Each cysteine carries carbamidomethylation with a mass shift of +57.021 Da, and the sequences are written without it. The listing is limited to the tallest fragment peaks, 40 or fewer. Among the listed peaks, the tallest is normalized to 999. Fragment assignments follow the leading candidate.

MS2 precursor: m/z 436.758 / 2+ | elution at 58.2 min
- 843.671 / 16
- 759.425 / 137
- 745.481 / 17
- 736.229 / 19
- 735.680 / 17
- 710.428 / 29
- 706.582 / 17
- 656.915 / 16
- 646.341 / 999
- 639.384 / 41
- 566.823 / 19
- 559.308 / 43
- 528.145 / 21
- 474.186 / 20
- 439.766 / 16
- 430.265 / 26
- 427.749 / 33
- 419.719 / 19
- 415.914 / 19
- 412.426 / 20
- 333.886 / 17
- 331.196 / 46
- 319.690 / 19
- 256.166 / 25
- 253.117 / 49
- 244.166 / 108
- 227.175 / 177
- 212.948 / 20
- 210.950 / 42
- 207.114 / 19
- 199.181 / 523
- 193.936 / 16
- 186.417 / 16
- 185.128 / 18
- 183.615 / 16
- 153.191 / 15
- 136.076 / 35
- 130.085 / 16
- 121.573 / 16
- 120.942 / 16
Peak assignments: 130.085 [y1-NH3]; 199.181 [a2]; 227.175 [b2]; 244.166 [y2]; 331.196 [y3]; 427.749 [precursor-H2O^2]; 430.265 [y4]; 559.308 [y5]; 646.341 [y6]; 759.425 [y7]
First choice: LISEVSPK - confident
Elemental formula: C39H69N9O13
Intensity explained: 77%
Bond coverage: 6 of 7
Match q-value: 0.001
Measured neutral mass: 871.501 Da
Cleavage: one end was not made by the enzyme
Stretches of unproven order: P7-K8

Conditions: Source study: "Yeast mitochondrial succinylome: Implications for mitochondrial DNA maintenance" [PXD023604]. This sample is of Saccharomyces cerevisiae origin. Experimental condition: material: mitochondria (mitoplasts); genotype: wild type; extract: anti-succinyllysine enrichment. The digestion used trypsin. The peptide ions were fragmented by HCD; the mass spectrometer was LTQ Orbitrap Elite.